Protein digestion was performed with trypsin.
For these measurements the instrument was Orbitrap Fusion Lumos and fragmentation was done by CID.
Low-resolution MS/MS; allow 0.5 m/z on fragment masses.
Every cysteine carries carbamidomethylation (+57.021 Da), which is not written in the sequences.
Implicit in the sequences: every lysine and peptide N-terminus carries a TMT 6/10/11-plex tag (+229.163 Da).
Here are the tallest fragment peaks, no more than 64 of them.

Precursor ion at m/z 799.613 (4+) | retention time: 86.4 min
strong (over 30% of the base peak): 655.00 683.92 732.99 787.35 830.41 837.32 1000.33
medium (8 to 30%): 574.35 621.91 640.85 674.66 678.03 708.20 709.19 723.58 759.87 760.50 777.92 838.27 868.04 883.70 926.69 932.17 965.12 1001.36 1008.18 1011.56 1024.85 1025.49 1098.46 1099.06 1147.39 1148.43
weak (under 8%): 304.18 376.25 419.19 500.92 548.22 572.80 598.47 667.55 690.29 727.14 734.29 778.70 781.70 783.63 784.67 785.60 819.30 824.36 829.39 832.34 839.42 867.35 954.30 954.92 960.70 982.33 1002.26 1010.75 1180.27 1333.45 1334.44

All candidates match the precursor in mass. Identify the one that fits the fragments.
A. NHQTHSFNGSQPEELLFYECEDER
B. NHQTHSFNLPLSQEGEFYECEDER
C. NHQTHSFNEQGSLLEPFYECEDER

NHQTHSFNLPLSQEGEFYECEDER, candidate B. Count the b and y ions that match: 24 for A, 32 for B and 24 for C.

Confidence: high, 99%
Explained peaks: 304.18 (y2+), 419.19 (y3+), 548.22 (y4+), 574.35 (y8++), 598.47 (b8++), 621.91 (b14+++), 640.85 (b15+++), 655.00 (b9++), 683.92 (b16+++), 690.29 (y5-H2O+), 708.20 (y5+), 709.19 (y5+ M+1), 732.99 (b17+++), 759.87 (b11++), 787.35 (b18+++), 837.32 (y6+), 838.27 (y6+ M+1), 867.35 (b13++), 883.70 (b20+++), 926.69 (b21+++), 932.17 (b14++), 960.70 (b15++), 965.12 (b22+++), 982.33 (y7-H2O+), 1000.33 (y7+), 1001.36 (y7+ M+1), 1025.49 (b16++), 1098.46 (b17++), 1147.39 (y8+), 1148.43 (y8+ M+1), 1180.27 (b18++), 1333.45 (y10+), 1334.44 (y10+ M+1)